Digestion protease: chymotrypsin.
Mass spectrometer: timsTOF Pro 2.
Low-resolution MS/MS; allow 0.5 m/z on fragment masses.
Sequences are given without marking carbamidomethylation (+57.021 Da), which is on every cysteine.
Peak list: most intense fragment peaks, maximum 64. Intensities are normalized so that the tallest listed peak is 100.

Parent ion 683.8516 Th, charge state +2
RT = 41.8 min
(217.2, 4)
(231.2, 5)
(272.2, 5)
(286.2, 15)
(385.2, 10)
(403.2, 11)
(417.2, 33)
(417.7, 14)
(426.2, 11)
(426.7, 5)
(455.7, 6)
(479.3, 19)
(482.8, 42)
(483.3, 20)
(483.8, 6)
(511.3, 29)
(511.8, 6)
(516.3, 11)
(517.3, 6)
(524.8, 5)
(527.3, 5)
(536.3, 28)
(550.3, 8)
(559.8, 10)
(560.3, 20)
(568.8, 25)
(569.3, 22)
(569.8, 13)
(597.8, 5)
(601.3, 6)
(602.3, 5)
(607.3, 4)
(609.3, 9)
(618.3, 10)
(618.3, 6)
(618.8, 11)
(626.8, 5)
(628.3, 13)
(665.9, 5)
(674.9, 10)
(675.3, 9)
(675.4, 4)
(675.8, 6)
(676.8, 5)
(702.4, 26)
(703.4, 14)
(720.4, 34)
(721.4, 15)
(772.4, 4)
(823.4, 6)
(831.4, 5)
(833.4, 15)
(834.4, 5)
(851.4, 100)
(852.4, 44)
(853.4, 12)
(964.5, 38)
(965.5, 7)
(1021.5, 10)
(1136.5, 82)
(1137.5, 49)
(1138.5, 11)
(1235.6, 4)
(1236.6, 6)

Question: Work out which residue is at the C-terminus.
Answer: Leucine or isoleucine (L/I).

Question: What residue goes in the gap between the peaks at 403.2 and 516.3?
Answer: The match is leucine or isoleucine (L/I): gap 113.1, residue mass 113.1.

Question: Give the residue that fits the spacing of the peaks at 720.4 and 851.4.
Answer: Observed 131.0, residue mass 131.0, matched to methionine (M).

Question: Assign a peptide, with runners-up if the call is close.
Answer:
- HIDLGPSMLGDVL | 99%

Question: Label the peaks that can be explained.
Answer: y2 = 231.2 | y4 = 403.2 | y5 = 516.3 | y8 = 831.4 | b4 = 479.3 | b5 = 536.3 | b7 = 720.4 | b8 = 851.4 | b8++ = 426.2 | b9 = 964.5 | b9++ = 482.8 | b10 = 1021.5 | b10++ = 511.3 | b11 = 1136.5 | b11++ = 568.8 | b12 = 1235.6 | b12++ = 618.3 | y4-H2O = 385.2 | b7-H2O = 702.4 | b8-H2O = 833.4 | a8 = 823.4 | parent-H2O++ = 674.9 | b7-H2O isotope = 703.4 | b7 isotope = 721.4 | b8-H2O isotope = 834.4 | b8 isotope = 852.4 | b9 isotope = 965.5 | b11 isotope = 1137.5

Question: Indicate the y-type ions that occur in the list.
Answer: y2, y4, y5 and y8.

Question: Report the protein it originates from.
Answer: Cdc42 effector protein 4 (CDC42EP4, Q9H3Q1), residues 210 to 222.

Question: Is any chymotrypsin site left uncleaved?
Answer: The enzyme failed to cut after L4 and L9, giving a count of 2.